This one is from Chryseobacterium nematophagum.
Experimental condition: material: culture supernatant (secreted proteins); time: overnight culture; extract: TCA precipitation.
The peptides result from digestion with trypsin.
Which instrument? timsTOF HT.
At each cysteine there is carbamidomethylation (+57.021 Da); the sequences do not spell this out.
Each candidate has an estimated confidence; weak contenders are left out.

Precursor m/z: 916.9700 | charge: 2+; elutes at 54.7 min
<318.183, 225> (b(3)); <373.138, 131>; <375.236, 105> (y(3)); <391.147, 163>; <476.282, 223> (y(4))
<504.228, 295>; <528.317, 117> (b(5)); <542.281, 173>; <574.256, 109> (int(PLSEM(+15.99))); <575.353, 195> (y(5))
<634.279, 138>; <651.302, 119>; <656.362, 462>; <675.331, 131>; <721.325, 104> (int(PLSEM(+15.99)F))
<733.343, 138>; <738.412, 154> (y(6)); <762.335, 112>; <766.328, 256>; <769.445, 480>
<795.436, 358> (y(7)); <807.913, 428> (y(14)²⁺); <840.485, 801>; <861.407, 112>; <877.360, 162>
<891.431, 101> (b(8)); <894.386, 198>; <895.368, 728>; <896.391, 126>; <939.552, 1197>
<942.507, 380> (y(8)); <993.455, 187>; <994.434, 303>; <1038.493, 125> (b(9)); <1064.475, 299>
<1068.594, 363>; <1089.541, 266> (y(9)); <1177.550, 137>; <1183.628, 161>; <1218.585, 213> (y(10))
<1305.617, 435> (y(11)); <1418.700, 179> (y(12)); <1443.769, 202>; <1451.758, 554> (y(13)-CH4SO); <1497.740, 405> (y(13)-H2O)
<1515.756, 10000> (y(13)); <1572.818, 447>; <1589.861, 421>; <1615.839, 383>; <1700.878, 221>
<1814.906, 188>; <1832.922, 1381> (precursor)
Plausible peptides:
#1 AFVPLSEM(+15.99)FGYVTSLR - firm, 99%
Mods: oxidation on M8 | Elemental formula: C85H129N19O24S | Precursor mass error: +4.1 ppm | Matched intensity: 63% | Bonds covered: 12 of 15 | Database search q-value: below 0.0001 | Protein: Elongation factor G (fusA, A0A3M7LG00) | Protein's organism: Chryseobacterium nematophagum | Observed mass: 1831.925 Da | Stretches of unproven order: A1-F2, S14-R16